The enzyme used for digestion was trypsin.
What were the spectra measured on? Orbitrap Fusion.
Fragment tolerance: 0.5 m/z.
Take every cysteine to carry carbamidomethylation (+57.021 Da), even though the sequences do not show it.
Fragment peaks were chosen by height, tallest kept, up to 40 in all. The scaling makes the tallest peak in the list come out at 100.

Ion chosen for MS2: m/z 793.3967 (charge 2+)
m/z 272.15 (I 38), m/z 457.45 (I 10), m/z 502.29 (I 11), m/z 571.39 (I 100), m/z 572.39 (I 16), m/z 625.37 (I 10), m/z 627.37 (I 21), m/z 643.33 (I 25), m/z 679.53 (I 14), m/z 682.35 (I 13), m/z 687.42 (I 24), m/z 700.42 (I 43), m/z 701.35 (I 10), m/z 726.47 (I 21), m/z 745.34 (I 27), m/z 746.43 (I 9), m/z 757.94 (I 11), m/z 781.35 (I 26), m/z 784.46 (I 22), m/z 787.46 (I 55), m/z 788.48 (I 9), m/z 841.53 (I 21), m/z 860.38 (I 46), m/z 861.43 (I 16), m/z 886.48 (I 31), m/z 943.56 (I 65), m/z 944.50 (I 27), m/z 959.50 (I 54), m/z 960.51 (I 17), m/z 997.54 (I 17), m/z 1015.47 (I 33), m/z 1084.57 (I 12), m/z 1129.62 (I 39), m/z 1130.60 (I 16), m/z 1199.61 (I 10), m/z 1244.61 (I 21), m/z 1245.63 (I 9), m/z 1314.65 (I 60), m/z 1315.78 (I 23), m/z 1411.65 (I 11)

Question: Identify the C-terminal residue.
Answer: That is arginine (R).

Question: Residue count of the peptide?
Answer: 14 residues long.

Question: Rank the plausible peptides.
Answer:
* EVIDWGVSEPEGIR: 99%

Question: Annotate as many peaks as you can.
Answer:
  571.39 y5
  787.46 y7
  886.48 y8
  943.56 y9
  1129.62 y10
  1244.61 y11
  679.53 y12++
  643.33 b5
  1015.47 b9
  1411.65 b13
  625.37 b5-H2O
  682.35 b6-H2O
  781.35 b7-H2O
  997.54 b9-H2O
  1084.57 a10
  457.45 b4 or y4-NH3
  700.42 y6 or b6
  784.46 precursor-H2O++
  572.39 y5 13C
  788.48 y7 13C
  944.50 y9 13C
  1130.60 y10 13C
  1245.63 y11 13C

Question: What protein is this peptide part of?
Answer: Prephenate dehydrogenase (B2M23_03870, A0AAC9QRV0), residues 50 to 63 (shared; other genes: 2).